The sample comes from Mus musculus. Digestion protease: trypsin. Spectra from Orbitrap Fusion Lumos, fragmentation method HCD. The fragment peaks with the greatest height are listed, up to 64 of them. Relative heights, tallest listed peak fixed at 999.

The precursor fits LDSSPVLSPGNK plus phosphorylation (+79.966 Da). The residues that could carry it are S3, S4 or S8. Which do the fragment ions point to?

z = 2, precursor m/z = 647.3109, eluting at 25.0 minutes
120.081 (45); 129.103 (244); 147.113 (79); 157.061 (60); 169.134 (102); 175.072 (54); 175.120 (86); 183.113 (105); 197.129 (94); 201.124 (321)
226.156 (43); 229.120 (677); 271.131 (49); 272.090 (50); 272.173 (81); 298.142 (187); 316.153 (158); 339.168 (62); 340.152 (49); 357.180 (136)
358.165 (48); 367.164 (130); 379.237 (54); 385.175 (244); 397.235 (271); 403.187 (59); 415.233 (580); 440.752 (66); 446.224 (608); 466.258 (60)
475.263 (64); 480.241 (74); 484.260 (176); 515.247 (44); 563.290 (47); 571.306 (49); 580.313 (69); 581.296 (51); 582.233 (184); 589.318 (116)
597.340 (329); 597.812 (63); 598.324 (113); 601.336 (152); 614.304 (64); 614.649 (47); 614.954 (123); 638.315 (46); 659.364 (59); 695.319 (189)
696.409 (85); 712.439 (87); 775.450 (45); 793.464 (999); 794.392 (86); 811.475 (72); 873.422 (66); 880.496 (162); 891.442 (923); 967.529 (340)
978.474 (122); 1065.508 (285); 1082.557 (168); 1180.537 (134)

Assigned site S8: LDSSPVLS(+79.97)PGNK. Judged by y8++ at 446.224, y6 at 695.319 and y8 at 891.442, the fit is to S8 and not to S4. With the modification on S8 there is a fit to y8++ at 446.224, y6 at 695.319 and y8 at 891.442; with it on S3 there is not.

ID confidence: 0.99
Fragment matches: 129.103 [y1-H2O] | 147.113 [y1] | 157.061 [int SS-H2O] | 169.134 [int PV-CO] | 175.072 [int SS] | 197.129 [int PV] | 201.124 [a2] | 229.120 [b2] | 298.142 [b3-H2O] | 316.153 [b3] | 385.175 [b4-H2O] | 397.235 [y8-H3PO4++] | 403.187 [b4] | 415.233 [y4] | 440.752 [y9-H3PO4++] | 446.224 [y8++] | 484.260 [y5-H3PO4] | 581.296 [b6-H2O] | 582.233 [y5] | 597.340 [y6-H3PO4] | 598.324 [prec-H3PO4++] | 638.315 [prec-H2O++] | 695.319 [y6] | 696.409 [y7-H3PO4] | 793.464 [y8-H3PO4] | 794.392 [y7] | 873.422 [y8-H2O] | 880.496 [y9-H3PO4] | 891.442 [y8] | 967.529 [y10-H3PO4] | 978.474 [y9] | 1065.508 [y10] | 1082.557 [y11-H3PO4] | 1180.537 [y11]